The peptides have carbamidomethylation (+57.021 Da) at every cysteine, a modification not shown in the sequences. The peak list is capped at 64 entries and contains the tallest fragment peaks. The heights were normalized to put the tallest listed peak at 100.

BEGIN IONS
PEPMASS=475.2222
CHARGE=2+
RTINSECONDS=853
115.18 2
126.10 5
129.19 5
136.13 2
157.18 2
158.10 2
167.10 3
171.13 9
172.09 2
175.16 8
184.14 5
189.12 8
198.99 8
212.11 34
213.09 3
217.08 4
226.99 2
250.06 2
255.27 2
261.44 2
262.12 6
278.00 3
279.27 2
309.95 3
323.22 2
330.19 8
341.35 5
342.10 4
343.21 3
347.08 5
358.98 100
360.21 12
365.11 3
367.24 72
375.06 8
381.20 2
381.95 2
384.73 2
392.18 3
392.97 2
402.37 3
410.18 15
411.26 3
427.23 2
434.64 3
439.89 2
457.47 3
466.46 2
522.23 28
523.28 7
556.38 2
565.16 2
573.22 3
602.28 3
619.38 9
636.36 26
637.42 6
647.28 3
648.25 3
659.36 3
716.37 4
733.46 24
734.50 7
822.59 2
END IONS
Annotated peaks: y1 +R 175.16; y2 +S 262.12; y4 +YP 522.23; y5 +N 636.36; y6 +P 733.46; y6++ 367.24; b2 +ES 217.08; y5-NH3 619.38; y6-NH3 716.37; b2-H2O 198.99; b4-H2O 410.18; b5-H2O 573.22; a2 189.12; immonium Y 136.13; b4-H2O 13C 411.26; y4 13C 523.28; y5 13C 637.42; y6 13C 734.50
Top candidate: ESPNYPSR
Estimated confidence: near certain
PTMs: none
Intensity explained: 46%
Cleavages seen: 5 of 7
From protein: Inosine-5'-monophosphate dehydrogenase (guaB, A0A1S1P243)
Position in protein: 489-496
Measured neutral mass: 948.430 Da
Order not shown by the fragments: E1-S2, Y5-P6

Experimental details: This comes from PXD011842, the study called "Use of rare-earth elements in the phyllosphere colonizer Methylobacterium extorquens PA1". In terms of species, the sample is from Methylorubrum extorquens PA1. Experimental condition: strain: PA1; material: bacterial cells. Protease: trypsin. Fragmentation by HCD; spectra measured on Orbitrap Fusion. Low-resolution MS/MS; allow 0.5 m/z on fragment masses.